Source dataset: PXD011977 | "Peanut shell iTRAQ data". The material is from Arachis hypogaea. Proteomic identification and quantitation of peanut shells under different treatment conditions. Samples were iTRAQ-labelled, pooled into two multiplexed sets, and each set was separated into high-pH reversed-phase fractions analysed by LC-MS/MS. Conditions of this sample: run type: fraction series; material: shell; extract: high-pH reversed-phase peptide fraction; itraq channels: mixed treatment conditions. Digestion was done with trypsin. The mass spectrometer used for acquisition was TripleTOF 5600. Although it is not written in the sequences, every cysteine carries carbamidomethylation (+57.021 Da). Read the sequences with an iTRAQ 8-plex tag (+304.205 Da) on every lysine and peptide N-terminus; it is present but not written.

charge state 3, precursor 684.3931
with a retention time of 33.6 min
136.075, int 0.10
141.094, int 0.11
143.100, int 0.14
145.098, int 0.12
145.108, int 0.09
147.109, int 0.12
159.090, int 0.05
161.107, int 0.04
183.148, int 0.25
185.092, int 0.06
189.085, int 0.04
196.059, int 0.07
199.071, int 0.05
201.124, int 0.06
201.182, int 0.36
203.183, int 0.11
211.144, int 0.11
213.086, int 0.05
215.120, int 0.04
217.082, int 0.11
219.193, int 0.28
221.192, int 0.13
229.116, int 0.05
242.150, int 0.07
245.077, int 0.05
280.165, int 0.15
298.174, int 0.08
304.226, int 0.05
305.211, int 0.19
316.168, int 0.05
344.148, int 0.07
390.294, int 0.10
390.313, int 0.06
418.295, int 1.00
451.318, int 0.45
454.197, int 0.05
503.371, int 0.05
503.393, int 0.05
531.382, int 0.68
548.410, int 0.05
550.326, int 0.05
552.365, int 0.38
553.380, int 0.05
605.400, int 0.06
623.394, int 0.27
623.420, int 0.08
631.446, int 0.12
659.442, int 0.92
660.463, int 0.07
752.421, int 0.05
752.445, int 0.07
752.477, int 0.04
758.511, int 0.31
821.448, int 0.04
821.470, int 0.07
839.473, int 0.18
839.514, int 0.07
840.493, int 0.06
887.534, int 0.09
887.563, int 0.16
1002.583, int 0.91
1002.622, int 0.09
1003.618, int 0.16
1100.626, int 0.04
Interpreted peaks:
mz,ion
451.32,y1 +K
552.37,y2 +T
623.39,y3 +A
752.45,y4 +E
839.47,y5 +S
418.30,b1 +L
531.38,b2 +L
659.44,b3 +Q
758.51,b4 +V
887.56,b5 +E
1002.58,b6 +D
605.40,y3-H2O
821.47,y5-H2O
390.29,a1
503.39,a2
631.45,a3
183.15,int. PL-CO
185.09,int. DP-CO
199.07,int. SE-H2O
201.12,int. LS
211.14,int. PL
213.09,int. DP
217.08,int. SE
242.15,int. LQ
245.08,int. ED
280.17,int. PLS-H2O
298.17,int. PLS
344.15,int. VED
305.21,cleaved tag
Likeliest peptide: LLQVEDPLSEATK, 0.99
Modifications: only the fixed ones
Calculated monoisotopic mass: 2050.1771 Da
Precursor error: -9.6 ppm
Matched intensity: 70%
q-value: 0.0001
Stretches of unproven order: P7-L8